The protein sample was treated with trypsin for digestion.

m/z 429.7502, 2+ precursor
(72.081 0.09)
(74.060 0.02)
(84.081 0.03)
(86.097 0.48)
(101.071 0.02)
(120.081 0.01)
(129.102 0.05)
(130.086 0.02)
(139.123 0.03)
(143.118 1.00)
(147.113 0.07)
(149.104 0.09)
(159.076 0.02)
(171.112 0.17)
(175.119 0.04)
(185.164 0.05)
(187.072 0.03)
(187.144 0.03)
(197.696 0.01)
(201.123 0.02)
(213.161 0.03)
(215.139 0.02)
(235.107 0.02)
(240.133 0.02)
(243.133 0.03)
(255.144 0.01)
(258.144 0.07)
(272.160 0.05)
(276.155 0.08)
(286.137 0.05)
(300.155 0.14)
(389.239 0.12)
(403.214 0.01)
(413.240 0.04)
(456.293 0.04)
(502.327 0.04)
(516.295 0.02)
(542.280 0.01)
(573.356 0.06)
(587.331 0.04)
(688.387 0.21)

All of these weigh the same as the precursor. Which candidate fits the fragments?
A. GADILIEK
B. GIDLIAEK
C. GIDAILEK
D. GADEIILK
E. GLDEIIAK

C, peptide GIDAILEK. Matched b and y ion counts: 4 for A, 6 for B, 8 for C, 1 for D and 5 for E.

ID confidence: 99%
Peak labels: y1+ (147.113); y2+ (276.155); y3+ (389.239); y4+ (502.327); y5+ (573.356); y6+ (688.387); b2+ (171.112); b3+ (286.137); y1-H2O+ (129.102); y1-NH3+ (130.086); a2+ (143.118); a3+ (258.144); int. DA-CO (159.076); int. DA (187.072); int. LE-CO (215.139); int. LE (243.133); int. IDA (300.155); int. IDAI (413.240); imm(K-NH3) (84.081); imm(L/I) (86.097)